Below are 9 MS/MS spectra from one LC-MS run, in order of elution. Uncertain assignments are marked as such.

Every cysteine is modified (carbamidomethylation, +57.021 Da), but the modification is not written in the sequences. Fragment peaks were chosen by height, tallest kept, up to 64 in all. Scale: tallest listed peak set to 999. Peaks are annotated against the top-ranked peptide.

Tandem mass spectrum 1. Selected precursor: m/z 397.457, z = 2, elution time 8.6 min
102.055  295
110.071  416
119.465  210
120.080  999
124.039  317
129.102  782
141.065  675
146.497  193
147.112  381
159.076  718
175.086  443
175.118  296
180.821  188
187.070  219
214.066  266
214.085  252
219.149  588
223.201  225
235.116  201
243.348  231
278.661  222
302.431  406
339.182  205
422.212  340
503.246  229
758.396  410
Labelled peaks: none made
Possible sequences: no peptide assigned

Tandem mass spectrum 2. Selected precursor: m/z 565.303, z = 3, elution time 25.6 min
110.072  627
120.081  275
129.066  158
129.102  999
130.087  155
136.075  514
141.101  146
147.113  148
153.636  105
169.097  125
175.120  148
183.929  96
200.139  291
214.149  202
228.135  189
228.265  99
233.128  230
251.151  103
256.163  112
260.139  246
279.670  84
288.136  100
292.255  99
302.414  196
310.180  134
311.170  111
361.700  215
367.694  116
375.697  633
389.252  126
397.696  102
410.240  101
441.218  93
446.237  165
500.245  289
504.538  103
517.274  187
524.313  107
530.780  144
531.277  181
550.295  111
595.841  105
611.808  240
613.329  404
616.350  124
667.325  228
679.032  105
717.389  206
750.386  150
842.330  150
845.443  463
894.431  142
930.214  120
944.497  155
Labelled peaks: 110.072 [immonium H], 120.081 [b2-17^2], 175.120 [y1], 228.135 [internal VGA], 375.697 [b6^2], 446.237 [y4], 500.245 [b4], 517.274 [y5], 530.780 [b10-18^2], 531.277 [b10-17^2], 613.329 [b5], 616.350 [y6], 717.389 [y7], 750.386 [b6], 845.443 [y9]
Possible sequences:
* RVEDLHVGATVAPSSR (prob. 0.98)
Theoretical neutral mass: 1692.8907 Da; Explained intensity: 38%; From protein: Plasma serine protease inhibitor (SERPINA5, P05154); Position in protein: 30-45

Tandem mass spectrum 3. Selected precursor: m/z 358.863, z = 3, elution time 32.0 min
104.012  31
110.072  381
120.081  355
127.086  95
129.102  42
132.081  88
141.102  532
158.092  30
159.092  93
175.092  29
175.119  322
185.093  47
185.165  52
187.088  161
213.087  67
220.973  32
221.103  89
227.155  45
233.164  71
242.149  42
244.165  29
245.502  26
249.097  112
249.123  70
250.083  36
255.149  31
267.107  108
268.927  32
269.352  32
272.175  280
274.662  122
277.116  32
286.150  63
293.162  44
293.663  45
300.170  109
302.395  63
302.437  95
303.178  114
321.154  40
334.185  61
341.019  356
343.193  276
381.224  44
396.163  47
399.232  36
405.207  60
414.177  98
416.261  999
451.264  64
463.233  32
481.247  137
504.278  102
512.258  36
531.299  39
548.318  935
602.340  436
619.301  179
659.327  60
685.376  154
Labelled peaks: 110.072 [immonium H], 120.081 [immonium F], 158.092 [y1-17], 175.119 [y1], 233.164 [a2], 274.662 [y4^2], 321.154 [y2-17], 343.193 [y5^2], 396.163 [internal FEH-18], 414.177 [internal FEH], 451.264 [y3], 481.247 [y7^2], 548.318 [y4], 685.376 [y5]
Possible sequences:
* LFEHPLYR (prob. 0.90)
Theoretical neutral mass: 1073.5658 Da; Explained intensity: 37%; From protein: Extracellular serine/threonine protein kinase FAM20C (FAM20C, Q8IXL6); Position in protein: 164-171

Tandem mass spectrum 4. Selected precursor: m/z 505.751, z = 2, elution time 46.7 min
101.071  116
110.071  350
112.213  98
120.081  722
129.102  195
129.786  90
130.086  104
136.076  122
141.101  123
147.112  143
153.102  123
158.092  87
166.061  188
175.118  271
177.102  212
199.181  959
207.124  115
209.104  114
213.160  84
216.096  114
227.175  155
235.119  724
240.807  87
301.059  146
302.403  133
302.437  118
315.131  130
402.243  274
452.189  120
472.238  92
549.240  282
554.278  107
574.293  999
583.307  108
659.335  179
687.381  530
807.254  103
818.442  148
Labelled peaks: none made
Possible sequences: not identified

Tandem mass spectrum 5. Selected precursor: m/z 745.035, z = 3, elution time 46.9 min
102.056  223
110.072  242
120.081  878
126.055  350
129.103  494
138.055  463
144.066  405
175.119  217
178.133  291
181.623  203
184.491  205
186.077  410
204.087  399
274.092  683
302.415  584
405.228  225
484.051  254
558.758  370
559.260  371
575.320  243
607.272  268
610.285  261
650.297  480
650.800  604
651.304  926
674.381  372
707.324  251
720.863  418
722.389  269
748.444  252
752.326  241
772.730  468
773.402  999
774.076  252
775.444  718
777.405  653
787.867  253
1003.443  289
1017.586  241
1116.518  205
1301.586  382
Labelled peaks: none made
Possible sequences: unassigned

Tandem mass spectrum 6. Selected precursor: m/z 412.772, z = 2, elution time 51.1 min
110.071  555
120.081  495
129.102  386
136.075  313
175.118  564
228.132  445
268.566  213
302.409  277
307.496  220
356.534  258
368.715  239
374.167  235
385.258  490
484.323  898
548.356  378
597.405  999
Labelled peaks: 175.118 [y1], 228.132 [b3], 385.258 [y3], 484.323 [y4], 597.405 [y5]
Possible sequences:
* GGILVIPR (prob. 0.80)

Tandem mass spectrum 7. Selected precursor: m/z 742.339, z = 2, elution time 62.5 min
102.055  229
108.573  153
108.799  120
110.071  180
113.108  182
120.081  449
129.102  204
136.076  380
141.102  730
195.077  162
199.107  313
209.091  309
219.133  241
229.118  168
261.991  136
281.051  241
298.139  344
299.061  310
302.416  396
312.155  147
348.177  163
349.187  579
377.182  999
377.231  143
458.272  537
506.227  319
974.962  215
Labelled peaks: none made
Possible sequences: unknown

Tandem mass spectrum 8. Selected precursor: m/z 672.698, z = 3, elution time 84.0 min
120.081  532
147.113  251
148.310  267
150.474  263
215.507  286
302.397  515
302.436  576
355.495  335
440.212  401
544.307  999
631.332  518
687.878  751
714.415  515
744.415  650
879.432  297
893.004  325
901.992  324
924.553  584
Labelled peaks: 147.113 [y1], 544.307 [y5], 714.415 [y7], 924.553 [y9]
Possible sequences:
* APEEPNIQVNPLGIPVNSK (prob. 0.90)
Theoretical neutral mass: 2015.0688 Da; Explained intensity: 28%; From protein: Cell surface glycoprotein MUC18 (MCAM, P43121); Position in protein: 135-153

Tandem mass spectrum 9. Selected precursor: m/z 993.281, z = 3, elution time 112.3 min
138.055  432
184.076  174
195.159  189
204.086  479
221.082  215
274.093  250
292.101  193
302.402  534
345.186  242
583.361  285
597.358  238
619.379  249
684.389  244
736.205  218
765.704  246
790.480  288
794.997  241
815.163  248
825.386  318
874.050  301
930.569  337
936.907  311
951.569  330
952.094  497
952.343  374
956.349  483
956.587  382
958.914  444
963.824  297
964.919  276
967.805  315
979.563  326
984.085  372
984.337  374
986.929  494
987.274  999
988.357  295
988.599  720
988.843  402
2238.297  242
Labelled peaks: none made
Possible sequences: no confident match

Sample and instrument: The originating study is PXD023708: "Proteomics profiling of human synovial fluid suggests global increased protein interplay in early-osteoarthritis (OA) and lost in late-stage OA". Species sampled: Homo sapiens. Hyaluronidase treatment, MARS Hu7 depletion, reduction/alkylation, ethanol precipitation, trypsin digestion, 30 kDa filter and C18 cleanup, iRT spike-in; EASY-nLC 1000 nano C18 125 min gradient on Q Exactive HF-X, DIA and DDA. The sample: material: synovial fluid; clinical group: knee osteoarthritis. Digest: trypsin. The instrument in this experiment was Q Exactive HF-X; ions were fragmented by HCD.